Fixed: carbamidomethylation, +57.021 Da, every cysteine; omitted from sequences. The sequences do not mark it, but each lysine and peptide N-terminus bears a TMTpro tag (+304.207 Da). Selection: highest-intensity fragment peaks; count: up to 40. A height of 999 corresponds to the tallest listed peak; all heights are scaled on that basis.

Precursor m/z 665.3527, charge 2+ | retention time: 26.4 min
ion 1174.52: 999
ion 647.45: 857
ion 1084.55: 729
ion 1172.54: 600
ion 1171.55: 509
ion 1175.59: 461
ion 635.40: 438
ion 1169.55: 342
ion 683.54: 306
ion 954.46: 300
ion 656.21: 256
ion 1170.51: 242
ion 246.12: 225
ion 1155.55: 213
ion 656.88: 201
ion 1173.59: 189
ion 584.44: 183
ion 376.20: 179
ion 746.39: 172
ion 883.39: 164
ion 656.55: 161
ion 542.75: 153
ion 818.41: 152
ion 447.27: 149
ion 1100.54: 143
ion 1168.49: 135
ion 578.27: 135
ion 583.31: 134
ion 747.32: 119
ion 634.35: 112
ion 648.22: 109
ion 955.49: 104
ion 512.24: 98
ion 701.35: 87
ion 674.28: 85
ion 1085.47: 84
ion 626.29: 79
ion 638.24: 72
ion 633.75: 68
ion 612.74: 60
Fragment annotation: 246.12 [y2 +AR], 512.24 [y4 +HE], 583.31 [y5 +A], 746.39 [y6 +Y], 883.39 [y7 +H], 954.46 [y8 +A], 376.20 [b1 +A], 447.27 [b2 +A], 584.44 [b3 +H], 818.41 [b5 +YA], 955.49 [b6 +H], 1084.55 [b7 +E], 542.75 [b7^2], 1155.55 [b8 +A], 578.27 [b8^2], 656.21 [p-H2O^2], 1085.47 [b7 iso1]
Interpretation: AAHYAHEAR [near certain, 99%]
Modified residues: only the fixed ones | Chemical formula: C52[13C]7H89N17[15N]2O16 | Theoretical neutral mass: 1328.6910 Da | Matched intensity: 35% | Bond coverage: 8 of 8 | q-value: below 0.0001 | Protein: Cys-tRNA(Pro) deacylase YbaK (KY5_4088c, A0A291QC71) | Position in protein: 36-44 | Taxon: Streptomyces formicae | Residues the ladder does not order: none

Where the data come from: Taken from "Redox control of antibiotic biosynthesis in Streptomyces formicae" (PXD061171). organism=Streptomyces formicae. Sample conditions: material: whole-cell biomass; medium: SFM agar; time: 5 days growth. The proteins were cleaved with trypsin. The spectra come from Orbitrap Eclipse, and fragmentation was by CID. MS2 resolution: low (0.5 m/z tolerance).